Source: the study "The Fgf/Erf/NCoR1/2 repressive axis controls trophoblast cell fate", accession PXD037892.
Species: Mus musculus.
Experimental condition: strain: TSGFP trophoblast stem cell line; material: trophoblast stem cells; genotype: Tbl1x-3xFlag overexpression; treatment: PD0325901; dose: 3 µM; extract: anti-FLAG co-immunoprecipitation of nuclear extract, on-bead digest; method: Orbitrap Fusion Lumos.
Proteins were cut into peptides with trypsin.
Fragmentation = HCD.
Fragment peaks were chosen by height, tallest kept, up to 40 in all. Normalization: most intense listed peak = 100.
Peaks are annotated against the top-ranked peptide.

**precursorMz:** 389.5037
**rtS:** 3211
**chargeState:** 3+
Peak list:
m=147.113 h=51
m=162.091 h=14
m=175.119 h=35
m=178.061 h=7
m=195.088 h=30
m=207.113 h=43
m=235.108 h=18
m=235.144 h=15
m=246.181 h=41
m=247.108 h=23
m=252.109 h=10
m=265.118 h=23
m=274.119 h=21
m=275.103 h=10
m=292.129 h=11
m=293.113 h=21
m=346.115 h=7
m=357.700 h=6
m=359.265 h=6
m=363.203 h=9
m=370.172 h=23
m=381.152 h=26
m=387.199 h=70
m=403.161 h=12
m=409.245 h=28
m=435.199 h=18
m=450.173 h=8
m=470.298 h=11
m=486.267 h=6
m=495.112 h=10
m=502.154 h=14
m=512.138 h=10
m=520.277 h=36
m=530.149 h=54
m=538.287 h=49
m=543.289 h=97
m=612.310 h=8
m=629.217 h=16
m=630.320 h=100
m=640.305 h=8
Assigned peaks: 147.113 (y1 +K), 246.181 (y2 +V), 409.245 (y3 +Y), 538.287 (y4 +E), 195.088 (b2 +GH), 252.109 (b3 +G), 381.152 (b4 +E), 530.149 (b5 +C[Methylthio]), 629.217 (b6 +V), 520.277 (y4-H2O), 512.138 (b5-H2O), 502.154 (a5)
Top hit: GHGEC[Methylthio]VEYVK [99%]
Molecular formula: C49H75N13O16S2
Calculated mass: 1165.4896 Da
Error: -0.3 ppm
Matched intensity: 36%
Bond coverage: 8 of 9
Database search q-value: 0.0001
Protein's organism: Mus musculus
Stretches of unproven order: G1-H2
Likely interfering peptide: FSGVPDR/2 at m/z 389.20, with 175.119 (y1), 235.108 (b2), 292.129 (b3), 387.199 (y3), 486.267 (y4), 543.289 (y5), 630.320 (y6)